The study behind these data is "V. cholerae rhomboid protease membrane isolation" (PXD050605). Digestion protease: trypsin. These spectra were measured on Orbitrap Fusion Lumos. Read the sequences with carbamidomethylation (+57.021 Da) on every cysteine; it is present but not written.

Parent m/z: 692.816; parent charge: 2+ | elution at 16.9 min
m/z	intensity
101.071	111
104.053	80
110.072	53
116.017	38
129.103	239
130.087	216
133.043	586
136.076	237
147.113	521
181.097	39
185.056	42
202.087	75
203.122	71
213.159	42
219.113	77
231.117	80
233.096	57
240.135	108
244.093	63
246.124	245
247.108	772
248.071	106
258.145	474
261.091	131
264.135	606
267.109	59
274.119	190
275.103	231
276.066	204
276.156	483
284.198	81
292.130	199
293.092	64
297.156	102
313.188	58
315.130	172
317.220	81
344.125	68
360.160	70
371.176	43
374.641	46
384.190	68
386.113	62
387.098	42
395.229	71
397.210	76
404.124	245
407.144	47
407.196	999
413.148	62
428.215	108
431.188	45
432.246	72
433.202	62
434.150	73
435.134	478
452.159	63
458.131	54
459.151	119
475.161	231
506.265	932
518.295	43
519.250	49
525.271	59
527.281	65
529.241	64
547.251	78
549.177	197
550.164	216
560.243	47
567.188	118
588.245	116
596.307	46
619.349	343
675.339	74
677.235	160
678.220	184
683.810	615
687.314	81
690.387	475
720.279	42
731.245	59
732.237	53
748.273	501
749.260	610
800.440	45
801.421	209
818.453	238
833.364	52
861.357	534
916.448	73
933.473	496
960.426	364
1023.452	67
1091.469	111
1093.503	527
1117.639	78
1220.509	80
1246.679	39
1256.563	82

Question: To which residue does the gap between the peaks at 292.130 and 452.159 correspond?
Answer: Gap of 160.029 observed, consistent with residue mass 160.031 for cysteine (C) with carbamidomethylation.

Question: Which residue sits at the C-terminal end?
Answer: Lysine, K.

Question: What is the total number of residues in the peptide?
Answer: The peptide is 11 residues long.

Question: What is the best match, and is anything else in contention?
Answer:
* QYCDQAIVMEK 99%

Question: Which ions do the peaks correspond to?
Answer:
a1: 101.071
imm(M): 104.053
y1-H2O: 129.103
y1-NH3: 130.087
imm(C(cam)): 133.043
imm(Y): 136.076
y1: 147.113
int VM-CO: 203.122
int IV: 213.159
int VM: 231.117
int ME-CO: 233.096
int DQ: 244.093
int CD-CO: 248.071
y2-H2O: 258.145
int ME: 261.091
a2: 264.135
b2-H2O: 274.119
b2-NH3: 275.103
int CD: 276.066
y2: 276.156
int AIV: 284.198
b2: 292.130
int QAI: 313.188
int DQA: 315.130
int VME: 360.160
int CDQ: 404.124
y3: 407.196
int DQAI: 428.215
b3-H2O: 434.150
b3-NH3: 435.134
b3: 452.159
int CDQA: 475.161
y4: 506.265
y9^2: 547.251
b4-H2O: 549.177
b4-NH3: 550.164
b4: 567.188
y5: 619.349
b5-H2O: 677.235
b5-NH3: 678.220
prec-H2O^2: 683.810
y6: 690.387
b6-H2O: 748.273
b6-NH3: 749.260
y7-H2O: 800.440
y7-NH3: 801.421
y7: 818.453
b7-H2O: 861.357
y8-NH3: 916.448
y8: 933.473
b8-H2O: 960.426
b9-H2O: 1091.469
y9: 1093.503
b10-H2O: 1220.509
y10: 1256.563

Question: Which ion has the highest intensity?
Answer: The ion at m/z 407.196 is y3, corresponding to the last 3 residues (MEK), charge 1+.